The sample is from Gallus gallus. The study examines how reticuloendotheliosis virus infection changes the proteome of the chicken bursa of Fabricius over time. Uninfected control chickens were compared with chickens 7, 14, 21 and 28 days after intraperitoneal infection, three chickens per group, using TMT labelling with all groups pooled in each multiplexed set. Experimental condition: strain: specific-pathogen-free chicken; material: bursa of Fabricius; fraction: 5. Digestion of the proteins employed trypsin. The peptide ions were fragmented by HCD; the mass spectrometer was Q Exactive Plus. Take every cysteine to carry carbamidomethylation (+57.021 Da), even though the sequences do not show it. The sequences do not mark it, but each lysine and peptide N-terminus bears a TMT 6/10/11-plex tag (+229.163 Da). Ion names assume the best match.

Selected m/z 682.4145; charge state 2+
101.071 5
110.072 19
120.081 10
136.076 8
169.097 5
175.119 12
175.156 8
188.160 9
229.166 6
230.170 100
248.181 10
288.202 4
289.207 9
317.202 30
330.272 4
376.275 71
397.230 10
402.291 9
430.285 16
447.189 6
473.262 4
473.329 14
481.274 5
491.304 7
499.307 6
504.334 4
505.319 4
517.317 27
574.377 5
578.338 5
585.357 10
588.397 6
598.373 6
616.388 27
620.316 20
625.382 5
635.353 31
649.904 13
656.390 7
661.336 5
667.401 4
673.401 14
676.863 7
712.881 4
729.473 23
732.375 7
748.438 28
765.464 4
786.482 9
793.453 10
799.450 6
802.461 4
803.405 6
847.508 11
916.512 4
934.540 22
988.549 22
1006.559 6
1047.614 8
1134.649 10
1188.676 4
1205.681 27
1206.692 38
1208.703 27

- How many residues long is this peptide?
  Number of residues: 9.

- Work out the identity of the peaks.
  376.275 y1 +K | 491.304 y2 +D | 578.338 y3 +S | 635.353 y4 +G | 748.438 y5 +L | 847.508 y6 +V | 934.540 y7 +S | 1047.614 y8 +I | 317.202 b1 +S | 430.285 b2 +I | 517.317 b3 +S | 616.388 b4 +V | 729.473 b5 +L | 786.482 b6 +G | 988.549 b8 +SD | 499.307 b3-H2O | 598.373 b4-H2O | 289.207 a1 | 402.291 a2 | 673.401 prec-H2O 2+ | 230.170 whole tag

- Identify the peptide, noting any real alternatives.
  SISVLGSDK
How sure: 99%
Could also be: none

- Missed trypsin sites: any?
  None.

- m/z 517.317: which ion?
  At m/z 517.317 the ion is b3, which denotes the first 3 residues (SIS), charge 1+.

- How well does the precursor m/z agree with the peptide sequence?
  theoretical_mz=682.4135; error=+1.5 ppm.

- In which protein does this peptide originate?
  Acyl-coenzyme A oxidase (ACOX2, A0A8V0ZME3), residues 125 to 133.